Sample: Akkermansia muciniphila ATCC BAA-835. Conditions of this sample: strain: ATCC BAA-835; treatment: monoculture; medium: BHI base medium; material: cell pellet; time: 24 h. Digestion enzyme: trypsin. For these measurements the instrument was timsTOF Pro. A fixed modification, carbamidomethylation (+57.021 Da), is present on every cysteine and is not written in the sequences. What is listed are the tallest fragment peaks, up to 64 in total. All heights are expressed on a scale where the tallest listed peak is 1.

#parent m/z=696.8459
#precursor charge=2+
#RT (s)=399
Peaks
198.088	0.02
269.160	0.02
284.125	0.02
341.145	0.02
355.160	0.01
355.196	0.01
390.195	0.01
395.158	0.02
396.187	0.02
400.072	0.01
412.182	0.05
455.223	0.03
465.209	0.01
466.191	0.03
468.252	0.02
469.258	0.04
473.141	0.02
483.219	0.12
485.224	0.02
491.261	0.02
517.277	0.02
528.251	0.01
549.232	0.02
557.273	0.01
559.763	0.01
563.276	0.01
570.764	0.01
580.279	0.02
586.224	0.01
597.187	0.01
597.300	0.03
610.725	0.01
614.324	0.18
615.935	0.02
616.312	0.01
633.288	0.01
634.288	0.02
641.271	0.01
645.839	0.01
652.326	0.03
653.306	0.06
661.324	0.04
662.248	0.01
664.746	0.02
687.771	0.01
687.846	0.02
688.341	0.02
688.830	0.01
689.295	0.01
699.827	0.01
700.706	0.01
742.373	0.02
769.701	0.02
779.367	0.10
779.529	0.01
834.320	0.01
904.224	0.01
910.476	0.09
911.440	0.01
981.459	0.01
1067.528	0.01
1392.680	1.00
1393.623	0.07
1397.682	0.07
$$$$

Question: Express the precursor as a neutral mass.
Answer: M = (m/z − 1.00728) × 2 = 1391.677 Da.

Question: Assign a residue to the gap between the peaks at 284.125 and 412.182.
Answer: The two peaks differ by 128.057; this matches glutamine (Q), residue mass 128.059.

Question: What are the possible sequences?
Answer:
- APDQAPAQPQNKQ (99%)

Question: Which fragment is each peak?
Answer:
284.125  b3
341.145  internal-PDQ
395.158  b4-NH3
412.182  b4
455.223  a5
465.209  b5-H2O
466.191  b5-NH3
483.219  b5
491.261  y9(2+)
517.277  y4
580.279  b6
597.300  y5-NH3
614.324  y5
633.288  b7-H2O
634.288  b7-NH3
652.326  y12-H2O(2+)
661.324  y12(2+)
687.846  prec-H2O(2+)
688.341  prec-NH3(2+)
742.373  y6
779.367  b8
910.476  y8
1392.680  prec

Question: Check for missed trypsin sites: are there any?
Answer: Yes; the enzyme missed 1, after K12.

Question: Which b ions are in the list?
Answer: b3, b4, b5, b6 and b8.

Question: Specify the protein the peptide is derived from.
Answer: Tetratricopeptide repeat protein (Amuc_0543, B2UP11), residues 328 to 340.

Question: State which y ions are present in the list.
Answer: y4, y5, y6, y8, y9 and y12.